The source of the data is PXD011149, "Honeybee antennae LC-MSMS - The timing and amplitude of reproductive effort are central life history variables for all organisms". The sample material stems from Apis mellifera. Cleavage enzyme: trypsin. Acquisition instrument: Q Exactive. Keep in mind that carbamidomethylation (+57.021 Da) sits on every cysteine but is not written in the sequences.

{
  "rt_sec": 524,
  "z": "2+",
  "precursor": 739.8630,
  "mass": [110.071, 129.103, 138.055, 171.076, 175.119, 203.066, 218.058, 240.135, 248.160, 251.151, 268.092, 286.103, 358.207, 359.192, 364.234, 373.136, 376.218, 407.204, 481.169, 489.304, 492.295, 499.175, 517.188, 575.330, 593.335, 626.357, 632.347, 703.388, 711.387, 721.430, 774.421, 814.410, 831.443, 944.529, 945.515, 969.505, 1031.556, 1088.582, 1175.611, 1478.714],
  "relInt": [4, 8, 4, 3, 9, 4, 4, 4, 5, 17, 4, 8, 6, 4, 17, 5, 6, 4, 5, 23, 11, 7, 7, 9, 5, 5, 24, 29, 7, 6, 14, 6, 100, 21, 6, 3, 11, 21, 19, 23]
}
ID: DSTSGSIGAAGGTNKR
Confidence: confident
Not ruled out: -
Mods: none | Backbone bonds with an ion: 11 of 15 | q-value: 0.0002 | Source protein: Uncharacterized protein LOC725324 isoform X1 (725324, A0A7M7FZG2) | Position in protein: 65-80 | Species: Apis mellifera | Stretches of unproven order: D1-S2, G12-K15
Identified fragments: 175.119 [y1], 203.066 [b2], 286.103 [b3-H2O], 373.136 [b4-H2O], 517.188 [b6-H2O], 575.330 [y5], 632.347 [y6], 703.388 [y7], 774.421 [y8], 814.410 [y9-NH3], 831.443 [y9], 944.529 [y10], 1031.556 [y11], 1088.582 [y12], 1175.611 [y13], 1478.714 [p]